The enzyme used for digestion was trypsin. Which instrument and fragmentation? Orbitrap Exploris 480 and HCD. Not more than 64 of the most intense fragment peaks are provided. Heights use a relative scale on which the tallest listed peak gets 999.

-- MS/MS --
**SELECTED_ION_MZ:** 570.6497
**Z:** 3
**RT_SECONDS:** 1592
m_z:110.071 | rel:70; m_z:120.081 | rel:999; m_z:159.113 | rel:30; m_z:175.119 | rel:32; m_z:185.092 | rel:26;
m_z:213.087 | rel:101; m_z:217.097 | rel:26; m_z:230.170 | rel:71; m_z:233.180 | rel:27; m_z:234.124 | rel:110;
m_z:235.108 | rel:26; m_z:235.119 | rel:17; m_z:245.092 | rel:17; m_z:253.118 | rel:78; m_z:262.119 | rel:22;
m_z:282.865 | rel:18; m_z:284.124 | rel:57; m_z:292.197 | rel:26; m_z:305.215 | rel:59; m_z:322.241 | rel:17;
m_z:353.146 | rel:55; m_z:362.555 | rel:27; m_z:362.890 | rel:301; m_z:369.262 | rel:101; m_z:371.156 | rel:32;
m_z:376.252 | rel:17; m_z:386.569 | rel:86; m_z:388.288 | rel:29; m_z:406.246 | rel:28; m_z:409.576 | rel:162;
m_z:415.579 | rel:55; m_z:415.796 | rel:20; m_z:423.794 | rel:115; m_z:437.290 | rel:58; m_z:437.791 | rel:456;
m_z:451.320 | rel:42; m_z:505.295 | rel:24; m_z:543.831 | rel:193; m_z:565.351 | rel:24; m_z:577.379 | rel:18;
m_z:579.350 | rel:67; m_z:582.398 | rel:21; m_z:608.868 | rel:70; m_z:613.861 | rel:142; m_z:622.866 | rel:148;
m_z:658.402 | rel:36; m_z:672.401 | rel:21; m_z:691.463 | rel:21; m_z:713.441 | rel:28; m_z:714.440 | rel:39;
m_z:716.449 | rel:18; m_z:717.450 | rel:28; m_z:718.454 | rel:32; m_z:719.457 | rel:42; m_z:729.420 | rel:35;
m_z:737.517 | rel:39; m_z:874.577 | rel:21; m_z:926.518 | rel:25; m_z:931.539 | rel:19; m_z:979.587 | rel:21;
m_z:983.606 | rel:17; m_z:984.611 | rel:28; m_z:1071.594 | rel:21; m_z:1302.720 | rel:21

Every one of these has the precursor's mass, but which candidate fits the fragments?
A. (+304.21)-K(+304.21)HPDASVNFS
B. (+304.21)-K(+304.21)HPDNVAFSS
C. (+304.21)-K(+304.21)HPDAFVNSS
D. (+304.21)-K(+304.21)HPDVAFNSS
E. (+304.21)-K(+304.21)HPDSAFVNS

Choose A, (+304.21)-K(+304.21)HPDASVNFS. b and y ions matched to peaks: 10 for A, 5 for B, 6 for C, 5 for D and 6 for E.

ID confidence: firm, 99%
Assignments: {"immonium H": 110.071, "immonium F": 120.081, "PD-CO internal": 185.092, "PD internal": 213.087, "NF-CO internal": 234.124, "y(2)-H2O": 235.108, "HP internal": 235.119, "y(2)": 253.118, "NF internal": 262.119, "PDA internal": 284.124, "intact tag": 305.215, "b(1)++": 369.262, "PDAS internal": 371.156, "b(2)++": 437.791, "b(4)++": 543.831, "b(5)++": 579.350, "b(6)-H2O++": 613.861, "b(6)++": 622.866, "b(7)++": 672.401, "b(8)++": 729.420, "b(1)": 737.517, "b(2)": 874.577}